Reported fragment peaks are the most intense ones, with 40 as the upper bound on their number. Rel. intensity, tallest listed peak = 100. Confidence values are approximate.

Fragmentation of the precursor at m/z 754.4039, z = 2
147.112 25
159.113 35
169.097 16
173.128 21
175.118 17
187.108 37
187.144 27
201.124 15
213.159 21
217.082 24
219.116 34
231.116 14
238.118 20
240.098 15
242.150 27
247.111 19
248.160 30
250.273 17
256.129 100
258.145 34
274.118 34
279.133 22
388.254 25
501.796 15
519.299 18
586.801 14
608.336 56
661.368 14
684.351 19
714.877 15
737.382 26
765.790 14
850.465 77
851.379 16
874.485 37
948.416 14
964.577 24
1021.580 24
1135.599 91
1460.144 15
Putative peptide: VSSVDGILEGYIQK
Estimated confidence: confident
Calculated mass: 1506.7930 Da; Precursor mass error: +0.2 ppm; Matched intensity: 49%; Backbone bonds with an ion: 7 of 13; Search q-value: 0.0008; Source protein: Retinoblastoma-associated protein (Rb1, P13405); Taxon: Mus musculus; Measured neutral mass: 1506.793 Da; Residues the ladder does not order: V1-S2, S3-V4, D5-I7, G10-Y11, I12-Q13
Annotated peaks:
  147.112 y1
  159.113 a2
  169.097 b2-H2O
  187.108 b2
  242.150 internal IQ
  256.129 b3-H2O
  258.145 y2-NH3
  388.254 y3
  608.336 y5
  737.382 y6
  850.465 y7
  1135.599 y10

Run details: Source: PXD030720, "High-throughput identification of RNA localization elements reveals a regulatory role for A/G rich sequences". Sample source (organism): Mus musculus. Experimental condition: material: RNA pull-down eluate from differentiated neuronal cell lysate; extract: desthiobiotinylated RNA affinity purification. Cleavage enzyme: trypsin. Instrument for these spectra: Q Exactive HF. These are deconvoluted peaks, so an ion of higher charge, the precursor included, can appear at its 1+ m/z.